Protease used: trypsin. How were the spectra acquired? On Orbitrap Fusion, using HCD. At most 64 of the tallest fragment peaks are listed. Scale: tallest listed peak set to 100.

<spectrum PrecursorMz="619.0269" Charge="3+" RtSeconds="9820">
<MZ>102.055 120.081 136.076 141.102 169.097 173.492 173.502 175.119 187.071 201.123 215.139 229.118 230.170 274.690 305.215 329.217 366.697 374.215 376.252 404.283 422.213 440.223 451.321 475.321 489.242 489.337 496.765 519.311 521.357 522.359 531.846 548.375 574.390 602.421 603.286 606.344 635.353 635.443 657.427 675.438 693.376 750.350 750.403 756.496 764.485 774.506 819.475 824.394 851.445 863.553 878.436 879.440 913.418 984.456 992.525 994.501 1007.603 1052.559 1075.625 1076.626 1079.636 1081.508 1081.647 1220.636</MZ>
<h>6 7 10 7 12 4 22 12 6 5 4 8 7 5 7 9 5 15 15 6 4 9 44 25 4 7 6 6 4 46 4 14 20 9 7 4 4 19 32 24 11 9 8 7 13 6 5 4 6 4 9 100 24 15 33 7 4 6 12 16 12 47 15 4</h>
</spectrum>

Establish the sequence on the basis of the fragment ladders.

The precursor m/z of 619.0269 at charge 3+ translates to a neutral mass of 1854.059 Da.

y ladder, read from the C-terminal end, beginning with water plus a proton (19.018):
y1 451.321: +432.303 = K(+304.21)
y2 522.359: +71.038 = A
y3 635.443: +113.084 = L/I
y4 764.485: +129.042 = E
y5 863.553: +99.068 = V
Last y ion to MH+: 991.51 = a gap (residues unknown)

b ladder, starting at 1.007 for a proton, read from the N-terminus:
b1 404.283: +403.276 = V with the terminal +304.21
b2 519.311: +115.028 = D
b3 606.344: +87.033 = S
b4 693.376: +87.032 = S
b5 750.403: +57.027 = G
b6 879.440: +129.037 = E
b7 992.525: +113.085 = L/I
b9 1220.636: +228.111 = possibly D + L/I, or E + V, or M + P
Interval from the last b ion to the full peptide (MH+ less H2O): 616.42 = a gap (residues unknown)

The peptide comes out as (tmtpro)-VDSSGEIVELAK(tmtpro), calculated mass 1854.060 Da. Caveat: nothing in these steps tells L from I.

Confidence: 99%
Fragment matches:
ion	m/z
y1	451.321
y2	522.359
y3	635.443
y4	764.485
y5	863.553
b1	404.283
b2	519.311
b3	606.344
b4	693.376
b5	750.403
b6	879.440
b7	992.525
b9	1220.636
a6	851.445
immonium E	102.055
intact tag	305.215